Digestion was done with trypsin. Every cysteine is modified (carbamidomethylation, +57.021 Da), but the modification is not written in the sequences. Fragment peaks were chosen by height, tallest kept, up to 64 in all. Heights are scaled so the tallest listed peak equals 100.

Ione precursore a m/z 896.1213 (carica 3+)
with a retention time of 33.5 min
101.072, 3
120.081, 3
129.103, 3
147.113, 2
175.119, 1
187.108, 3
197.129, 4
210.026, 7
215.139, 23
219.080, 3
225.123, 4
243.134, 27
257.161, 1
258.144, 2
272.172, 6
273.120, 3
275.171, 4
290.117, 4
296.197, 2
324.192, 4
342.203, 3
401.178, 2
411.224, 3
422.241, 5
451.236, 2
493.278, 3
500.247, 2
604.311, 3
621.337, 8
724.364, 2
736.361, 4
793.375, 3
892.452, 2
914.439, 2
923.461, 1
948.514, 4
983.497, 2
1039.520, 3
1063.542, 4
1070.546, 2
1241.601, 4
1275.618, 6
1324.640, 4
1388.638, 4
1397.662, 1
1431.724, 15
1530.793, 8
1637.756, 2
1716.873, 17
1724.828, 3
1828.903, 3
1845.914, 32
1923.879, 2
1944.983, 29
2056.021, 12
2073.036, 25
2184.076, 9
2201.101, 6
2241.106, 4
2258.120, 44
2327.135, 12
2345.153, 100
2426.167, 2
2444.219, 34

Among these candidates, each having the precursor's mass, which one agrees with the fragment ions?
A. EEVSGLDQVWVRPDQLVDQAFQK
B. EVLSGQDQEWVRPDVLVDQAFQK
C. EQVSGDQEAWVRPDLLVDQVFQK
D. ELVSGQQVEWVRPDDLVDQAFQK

D (ELVSGQQVEWVRPDDLVDQAFQK). b and y ions with a match: 7 for A, 12 for B, 3 for C and 22 for D.

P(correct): 99%
Assignments: {"147.113": "y_1", "275.171": "y_2", "422.241": "y_3", "493.278": "y_4", "621.337": "y_5", "736.361": "y_6", "948.514": "y_8", "1063.542": "y_9", "1275.618": "y_11", "1431.724": "y_12", "1530.793": "y_13", "1716.873": "y_14", "1845.914": "y_15", "923.461": "y_15++", "1944.983": "y_16", "2073.036": "y_17", "2201.101": "y_18", "2258.120": "y_19", "2345.153": "y_20", "2444.219": "y_21", "243.134": "b_2", "342.203": "b_3", "129.103": "y_1-H2O", "257.161": "y_2-H2O", "258.144": "y_2-NH3", "604.311": "y_5-NH3", "2056.021": "y_17-NH3", "2184.076": "y_18-NH3", "2241.106": "y_19-NH3", "2327.135": "y_20-H2O", "225.123": "b_2-H2O", "324.192": "b_3-H2O", "411.224": "b_4-H2O", "724.364": "b_7-H2O", "215.139": "a_2", "187.108": "internal VS", "273.120": "internal SGQ", "401.178": "internal SGQQ", "101.072": "imm. Q", "120.081": "imm. F"}